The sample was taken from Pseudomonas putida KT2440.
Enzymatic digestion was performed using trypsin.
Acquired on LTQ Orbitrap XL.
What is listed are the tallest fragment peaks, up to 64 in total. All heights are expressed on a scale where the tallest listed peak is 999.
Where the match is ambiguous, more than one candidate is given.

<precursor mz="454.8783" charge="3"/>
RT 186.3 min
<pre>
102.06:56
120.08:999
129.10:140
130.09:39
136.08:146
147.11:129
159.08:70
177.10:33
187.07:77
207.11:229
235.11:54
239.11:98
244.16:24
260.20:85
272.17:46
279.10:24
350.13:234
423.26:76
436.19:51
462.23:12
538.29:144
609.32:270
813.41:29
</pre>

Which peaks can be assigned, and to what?
147.11 → y1 +K
260.20 → y2 +L
423.26 → y3 +Y
538.29 → y4 +D
609.32 → y5 +A
813.41 → y7 +GF
235.11 → b2 +SF
350.13 → b3 +D
129.10 → y1-H2O
130.09 → y1-NH3
207.11 → a2
159.08 → int. DA-CO
187.07 → int. DA
279.10 → int. DY
102.06 → immonium E
120.08 → immonium F
136.08 → immonium Y

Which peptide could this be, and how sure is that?
1. SFDAEGFADYLK - confident

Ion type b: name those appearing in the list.
b2 and b3.

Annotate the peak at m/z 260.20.
m/z: 260.20 | Ion: y2 | Description: the last 2 residues (LK), charge 1+